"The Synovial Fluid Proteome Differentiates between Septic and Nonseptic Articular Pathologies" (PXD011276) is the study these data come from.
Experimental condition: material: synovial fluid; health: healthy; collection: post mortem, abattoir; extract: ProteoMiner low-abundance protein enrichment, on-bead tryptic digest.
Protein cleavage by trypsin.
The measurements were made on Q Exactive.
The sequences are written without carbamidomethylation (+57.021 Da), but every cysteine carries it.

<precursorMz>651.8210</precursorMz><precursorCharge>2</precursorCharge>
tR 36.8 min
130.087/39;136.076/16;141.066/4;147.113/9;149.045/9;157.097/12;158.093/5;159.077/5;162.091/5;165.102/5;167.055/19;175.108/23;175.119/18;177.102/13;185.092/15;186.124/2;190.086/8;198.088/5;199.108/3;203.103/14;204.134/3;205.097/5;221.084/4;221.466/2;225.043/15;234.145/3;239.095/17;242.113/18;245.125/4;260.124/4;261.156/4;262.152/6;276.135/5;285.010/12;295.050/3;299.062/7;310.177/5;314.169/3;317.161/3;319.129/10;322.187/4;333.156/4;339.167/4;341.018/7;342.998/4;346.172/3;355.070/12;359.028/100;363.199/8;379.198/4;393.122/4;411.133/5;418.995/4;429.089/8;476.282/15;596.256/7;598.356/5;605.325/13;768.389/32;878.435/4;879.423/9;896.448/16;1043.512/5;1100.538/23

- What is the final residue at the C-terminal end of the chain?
  R (arginine).

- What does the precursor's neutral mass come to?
  Applying (m/z − 1.00728) × 2 yields 1301.627 Da.

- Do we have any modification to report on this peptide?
  No, none to report.

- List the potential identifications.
  TTGFQYELTSR
Certainty: 99%
Other possibilities: none

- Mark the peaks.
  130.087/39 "none";136.076/16 "immonium Y";141.066/4 "none";147.113/9 "none";149.045/9 "none";157.097/12 "none";158.093/5 "y(1)-NH3";159.077/5 "none";162.091/5 "none";165.102/5 "none";167.055/19 "none";175.108/23 "a(2)";175.119/18 "y(1)";177.102/13 "none";185.092/15 "b(2)-H2O";186.124/2 "none";190.086/8 "none";198.088/5 "none";199.108/3 "none";203.103/14 "b(2)";204.134/3 "none";205.097/5 "none";221.084/4 "none";221.466/2 "none";225.043/15 "none";234.145/3 "none";239.095/17 "none";242.113/18 "b(3)-H2O";245.125/4 "y(2)-NH3";260.124/4 "b(3)";261.156/4 "none";262.152/6 "y(2)";276.135/5 "none";285.010/12 "none";295.050/3 "none";299.062/7 "none";310.177/5 "none";314.169/3 "none";317.161/3 "none";319.129/10 "none";322.187/4 "none";333.156/4 "int. GFQ";339.167/4 "none";341.018/7 "none";342.998/4 "none";346.172/3 "y(3)-NH3";355.070/12 "none";359.028/100 "none";363.199/8 "y(3)";379.198/4 "none";393.122/4 "none";411.133/5 "none";418.995/4 "none";429.089/8 "none";476.282/15 "y(4)";596.256/7 "none";598.356/5 "none";605.325/13 "y(5)";768.389/32 "y(6)";878.435/4 "y(7)-H2O";879.423/9 "y(7)-NH3";896.448/16 "y(7)";1043.512/5 "y(8)";1100.538/23 "y(9)"